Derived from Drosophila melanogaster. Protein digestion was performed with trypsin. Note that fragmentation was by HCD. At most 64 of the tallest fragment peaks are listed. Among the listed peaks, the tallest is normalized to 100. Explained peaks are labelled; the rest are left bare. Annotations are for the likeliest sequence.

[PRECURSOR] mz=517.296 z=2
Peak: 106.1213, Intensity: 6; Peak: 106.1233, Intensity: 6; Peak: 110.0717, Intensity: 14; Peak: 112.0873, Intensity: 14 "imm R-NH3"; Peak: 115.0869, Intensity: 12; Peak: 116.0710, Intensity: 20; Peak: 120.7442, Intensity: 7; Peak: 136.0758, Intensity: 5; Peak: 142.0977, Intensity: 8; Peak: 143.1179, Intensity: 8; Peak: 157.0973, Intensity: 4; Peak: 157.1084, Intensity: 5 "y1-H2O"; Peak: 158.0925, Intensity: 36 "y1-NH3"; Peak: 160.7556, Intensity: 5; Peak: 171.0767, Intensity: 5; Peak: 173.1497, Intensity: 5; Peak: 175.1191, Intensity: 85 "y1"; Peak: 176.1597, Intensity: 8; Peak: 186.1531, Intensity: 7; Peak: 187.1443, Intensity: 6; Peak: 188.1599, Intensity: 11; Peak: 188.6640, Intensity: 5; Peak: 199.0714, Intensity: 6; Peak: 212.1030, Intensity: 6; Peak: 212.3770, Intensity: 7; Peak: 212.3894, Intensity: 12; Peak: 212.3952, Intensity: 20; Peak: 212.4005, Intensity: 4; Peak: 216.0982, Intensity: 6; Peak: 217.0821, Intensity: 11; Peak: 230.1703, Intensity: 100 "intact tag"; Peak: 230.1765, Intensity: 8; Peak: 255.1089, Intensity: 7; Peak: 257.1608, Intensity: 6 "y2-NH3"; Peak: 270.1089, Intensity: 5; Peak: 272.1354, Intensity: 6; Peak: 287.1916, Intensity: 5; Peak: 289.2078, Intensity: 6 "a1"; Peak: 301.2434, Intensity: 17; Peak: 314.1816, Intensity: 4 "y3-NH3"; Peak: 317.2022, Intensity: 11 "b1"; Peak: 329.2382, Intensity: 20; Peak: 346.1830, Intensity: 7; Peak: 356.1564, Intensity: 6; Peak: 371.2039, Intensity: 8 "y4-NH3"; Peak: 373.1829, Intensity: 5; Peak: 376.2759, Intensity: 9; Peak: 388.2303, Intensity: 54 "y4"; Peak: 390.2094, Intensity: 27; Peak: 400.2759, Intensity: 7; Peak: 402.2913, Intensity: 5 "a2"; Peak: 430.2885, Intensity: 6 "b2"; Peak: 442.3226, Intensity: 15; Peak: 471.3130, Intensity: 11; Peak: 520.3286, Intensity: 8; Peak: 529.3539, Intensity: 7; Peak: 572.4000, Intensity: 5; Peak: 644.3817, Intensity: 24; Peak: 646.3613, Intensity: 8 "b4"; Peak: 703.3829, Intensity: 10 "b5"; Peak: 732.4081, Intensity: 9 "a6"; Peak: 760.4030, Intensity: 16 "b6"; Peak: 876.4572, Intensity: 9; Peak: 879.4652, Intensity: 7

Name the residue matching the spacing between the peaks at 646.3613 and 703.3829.
Measured gap 57.0216 versus residue mass 57.0215: a match to glycine (G).

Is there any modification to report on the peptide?
Yes, namely a TMT 6/10/11-plex tag on the N-terminus.

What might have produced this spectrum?
#1 [+229.1629]-SLTDGGVR	fairly confident, 95%

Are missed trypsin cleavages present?
None.

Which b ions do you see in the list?
b1, b2, b4, b5 and b6.

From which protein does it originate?
Sister chromatid cohesion protein DCC1 (Dmel\CG11788, Q4V3Z5), residues 412 to 419.

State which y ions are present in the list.
y1 and y4.